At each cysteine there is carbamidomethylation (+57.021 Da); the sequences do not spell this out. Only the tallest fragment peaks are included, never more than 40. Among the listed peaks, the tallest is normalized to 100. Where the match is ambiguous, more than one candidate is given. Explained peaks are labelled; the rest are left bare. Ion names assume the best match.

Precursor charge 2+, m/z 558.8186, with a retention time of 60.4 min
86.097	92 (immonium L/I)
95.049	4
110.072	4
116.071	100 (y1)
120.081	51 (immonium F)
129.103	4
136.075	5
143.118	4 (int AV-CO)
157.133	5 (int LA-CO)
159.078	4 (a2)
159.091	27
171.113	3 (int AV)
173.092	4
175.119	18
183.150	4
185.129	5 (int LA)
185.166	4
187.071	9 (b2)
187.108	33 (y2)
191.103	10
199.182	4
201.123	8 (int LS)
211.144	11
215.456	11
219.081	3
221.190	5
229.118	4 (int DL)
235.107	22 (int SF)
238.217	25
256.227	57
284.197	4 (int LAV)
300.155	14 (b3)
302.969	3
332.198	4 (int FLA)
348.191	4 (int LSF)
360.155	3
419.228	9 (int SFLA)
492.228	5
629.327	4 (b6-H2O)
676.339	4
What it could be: {"ADLLSFLAVAP": "90%"}
Error: -0.0 ppm | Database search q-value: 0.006 | Order taken from the database: A1-D2, L4-V9

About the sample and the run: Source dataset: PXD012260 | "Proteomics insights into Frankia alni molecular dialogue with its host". Sample organism: Frankia alni ACN14a. Proteins briefly run into SDS-PAGE, excised as a single band, trypsin-digested; peptides analysed by nanoLC-MS/MS on a Q Exactive HF. Sample details: strain: ACN14a. The proteins underwent trypsin digestion.